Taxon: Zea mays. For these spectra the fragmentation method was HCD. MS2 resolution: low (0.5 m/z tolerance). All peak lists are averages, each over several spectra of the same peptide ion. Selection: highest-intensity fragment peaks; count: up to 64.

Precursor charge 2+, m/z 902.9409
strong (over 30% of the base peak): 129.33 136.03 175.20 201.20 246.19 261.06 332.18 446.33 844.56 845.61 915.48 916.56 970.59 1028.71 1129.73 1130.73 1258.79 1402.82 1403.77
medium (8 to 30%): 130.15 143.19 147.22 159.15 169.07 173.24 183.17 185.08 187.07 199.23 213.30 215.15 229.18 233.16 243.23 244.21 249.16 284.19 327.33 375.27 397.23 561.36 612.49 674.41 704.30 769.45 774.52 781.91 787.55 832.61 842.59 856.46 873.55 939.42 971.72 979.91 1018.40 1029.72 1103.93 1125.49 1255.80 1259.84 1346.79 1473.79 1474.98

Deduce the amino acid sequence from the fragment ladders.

Precursor neutral mass is 1803.867 Da (m/z 902.9409, charge state 2+).

The y ions, taken from the C-terminus, build up from water plus a proton (19.018):
y1 175.20: +156.18 = R
y2 246.19: +70.99 = A
y3 375.27: +129.08 = E
y4 446.33: +71.06 = A
y5 561.36: +115.03 = D
y6 674.41: +113.05 = L/I
y7 787.55: +113.14 = L/I
y8 844.56: +57.01 = G
y9 915.48: +70.92 = A
y10 1028.71: +113.23 = L/I
y11 1129.73: +101.02 = T
y12 1258.79: +129.06 = E
y14 1402.82: +144.03 = a gap (could be G + S, in either order)
y15 1473.79: +70.97 = A
Last y ion to whole peptide (MH+): 331.08 = an unassigned stretch

b ladder, starting at 1.007 for a proton, read from the N-terminus:
b2 261.06: +260.05 = a gap (could be E + M, or F + L/I, or L/I + M(+15.99), or P + Y, in either order)
b3 332.18: +71.12 = A
b 1018.40: +686.22 = an unassigned stretch

These singly charged ions give only part of the sequence: [gap 260.05]AA[gap 144.03]ETLAGLLDAEAR. Leu and Ile weigh the same, so both are written L.

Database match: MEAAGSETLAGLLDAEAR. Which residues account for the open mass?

ME accounts for the 260.05 gap (calc. 260.083).
GS accounts for the 144.03 gap (calc. 144.053).
Whole peptide: calculated 1803.867 Da, measured 1803.867.

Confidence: firm
Fragment matches:
175.20 y1
229.18 y2-NH3
233.16 a2
243.23 b2-H2O
246.19 y2
261.06 b2
332.18 b3
375.27 y3
446.33 y4
561.36 y5
674.41 y6
769.45 y7-H2O
787.55 y7
844.56 y8
845.61 y8 isotope
915.48 y9
916.56 y9 isotope
1018.40 b11
1028.71 y10
1029.72 y10 isotope
1129.73 y11
1130.73 y11 isotope
1258.79 y12
1259.84 y12 isotope
1402.82 y14
1403.77 y14 isotope
1473.79 y15
1474.98 y15 isotope